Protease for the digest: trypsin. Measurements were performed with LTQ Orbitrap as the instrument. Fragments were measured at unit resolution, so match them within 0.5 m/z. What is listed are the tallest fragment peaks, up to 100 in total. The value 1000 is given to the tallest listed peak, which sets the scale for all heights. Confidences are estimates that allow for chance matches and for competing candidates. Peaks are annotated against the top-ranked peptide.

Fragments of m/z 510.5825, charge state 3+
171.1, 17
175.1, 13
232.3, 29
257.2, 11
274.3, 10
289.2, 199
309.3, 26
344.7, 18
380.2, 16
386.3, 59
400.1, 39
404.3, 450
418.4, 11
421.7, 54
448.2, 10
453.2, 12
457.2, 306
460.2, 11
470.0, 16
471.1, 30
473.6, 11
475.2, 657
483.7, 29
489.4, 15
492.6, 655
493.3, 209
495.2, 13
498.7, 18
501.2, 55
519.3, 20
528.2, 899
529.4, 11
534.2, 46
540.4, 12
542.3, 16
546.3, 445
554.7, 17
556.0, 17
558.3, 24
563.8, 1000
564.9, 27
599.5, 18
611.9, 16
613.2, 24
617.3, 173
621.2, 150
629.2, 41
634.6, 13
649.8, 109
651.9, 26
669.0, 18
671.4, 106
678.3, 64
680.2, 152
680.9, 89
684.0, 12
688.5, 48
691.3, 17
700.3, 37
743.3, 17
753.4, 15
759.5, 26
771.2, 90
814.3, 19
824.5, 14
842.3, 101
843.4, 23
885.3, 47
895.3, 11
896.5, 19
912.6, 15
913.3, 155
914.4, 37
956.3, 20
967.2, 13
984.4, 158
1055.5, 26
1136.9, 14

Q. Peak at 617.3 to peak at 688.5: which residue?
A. With a residue mass of 71.0, alanine (A) matches the gap of 71.2.

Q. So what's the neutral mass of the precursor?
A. That works out to 1528.726 Da: (m/z − 1.00728) × 3.

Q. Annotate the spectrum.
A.
ion	m/z
y2	232.3
y3	289.2
y7++	309.3
y4	404.3
b11++	421.7
b12++	457.2
y5	475.2
b13-H2O++	483.7
b13++	492.6
b6	501.2
b14-H2O++	519.3
b14++	528.2
y6	546.3
b7	558.3
b15++	563.8
y7	617.3
b16++	621.2
b8	629.2
b17++	649.8
y16++	651.9
y8-NH3 or y17-H2O++	671.4
b18++	678.3
y17++	680.2
y8	688.5
b9	700.3
y9	759.5
b10	771.2
b11	842.3
b11 isotope	843.4
b12	913.3
b12 isotope	914.4
b13	984.4
b14	1055.5

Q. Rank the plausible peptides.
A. GLGGESGAAAAAAAADGGR
Match confidence: 99%
Lower-ranked matches: -